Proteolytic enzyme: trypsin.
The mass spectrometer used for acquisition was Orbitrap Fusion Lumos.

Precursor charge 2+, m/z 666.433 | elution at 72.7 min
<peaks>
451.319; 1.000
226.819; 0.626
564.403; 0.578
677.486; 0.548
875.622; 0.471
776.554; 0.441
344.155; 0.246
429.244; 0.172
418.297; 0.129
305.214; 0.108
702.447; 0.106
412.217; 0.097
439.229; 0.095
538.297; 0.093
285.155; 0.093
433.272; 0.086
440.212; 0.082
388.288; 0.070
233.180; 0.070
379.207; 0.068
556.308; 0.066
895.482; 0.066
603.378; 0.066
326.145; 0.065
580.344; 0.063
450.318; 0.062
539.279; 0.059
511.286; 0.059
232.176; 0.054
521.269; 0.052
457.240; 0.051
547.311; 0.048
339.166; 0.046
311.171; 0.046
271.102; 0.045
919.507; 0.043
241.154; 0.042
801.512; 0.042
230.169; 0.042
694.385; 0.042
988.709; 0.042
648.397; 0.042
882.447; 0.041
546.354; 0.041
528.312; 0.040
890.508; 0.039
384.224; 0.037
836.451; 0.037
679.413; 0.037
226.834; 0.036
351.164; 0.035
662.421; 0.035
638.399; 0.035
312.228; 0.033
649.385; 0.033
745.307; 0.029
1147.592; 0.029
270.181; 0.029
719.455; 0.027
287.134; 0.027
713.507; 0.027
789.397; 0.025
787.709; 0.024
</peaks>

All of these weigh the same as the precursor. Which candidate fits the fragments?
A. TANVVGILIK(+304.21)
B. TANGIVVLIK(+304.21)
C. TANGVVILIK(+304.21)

B

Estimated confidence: 0.99
Annotated peaks: 270.18 = int GIV, 285.16 = int NGI, 287.13 = b3, 305.21 = intact tag, 312.23 = int IVV, 326.15 = b4-H2O, 344.16 = b4, 384.22 = int NGIV, 429.24 = a5, 439.23 = b5-H2O, 440.21 = b5-NH3, 451.32 = y1, 457.24 = b5, 528.31 = a6, 538.30 = b6-H2O, 539.28 = b6-NH3, 556.31 = b6, 564.40 = y2, 677.49 = y3, 776.55 = y4, 875.62 = y5, 988.71 = y6